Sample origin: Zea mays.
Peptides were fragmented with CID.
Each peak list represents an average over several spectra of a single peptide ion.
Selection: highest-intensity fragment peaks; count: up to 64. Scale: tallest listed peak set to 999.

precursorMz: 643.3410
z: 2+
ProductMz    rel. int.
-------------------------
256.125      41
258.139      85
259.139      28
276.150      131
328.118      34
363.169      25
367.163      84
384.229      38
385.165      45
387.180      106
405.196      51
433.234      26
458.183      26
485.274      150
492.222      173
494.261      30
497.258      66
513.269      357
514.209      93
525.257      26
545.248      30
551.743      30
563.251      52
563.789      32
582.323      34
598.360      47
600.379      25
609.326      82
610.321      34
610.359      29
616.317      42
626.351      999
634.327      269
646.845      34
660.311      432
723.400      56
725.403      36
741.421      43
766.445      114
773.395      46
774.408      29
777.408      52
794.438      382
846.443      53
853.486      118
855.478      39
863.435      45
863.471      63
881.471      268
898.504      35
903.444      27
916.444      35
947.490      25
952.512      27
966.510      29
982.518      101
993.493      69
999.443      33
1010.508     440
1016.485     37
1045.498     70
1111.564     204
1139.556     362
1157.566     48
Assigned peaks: 276.150 = y2+; 405.196 = y3+; 492.222 = y4+; 563.251 = y5+; 660.311 = y6+; 773.395 = y7+; 1016.485 = y9+; 384.229 = b3+; 513.269 = b4+; 626.351 = b5+; 723.400 = b6+; 794.438 = b7+; 881.471 = b8+; 1010.508 = b9+; 1139.556 = b10+; 258.139 = y2-H2O+; 387.180 = y3-H2O+; 545.248 = y5-H2O+; 999.443 = y9-NH3+; 1111.564 = y10-H2O+; 609.326 = b5-NH3+; 777.408 = b7-NH3+; 863.471 = b8-H2O+; 993.493 = b9-NH3+; 485.274 = a4+; 598.360 = a5+; 766.445 = a7+; 853.486 = a8+; 982.518 = a9+; 634.327 = precursor-H2O++; 256.125 = internal-PAS; 385.165 = internal-PASE; 514.209 = internal-PASEE; 259.139 = y2-H2O+ 13C; 610.321 = b5-NH3+ 13C; 774.408 = y7+ 13C
Proposed peptides:
- RINELPASEEK 0.99
Monoisotopic mass: 1284.6674 Da
Cleavages seen: 9 of 10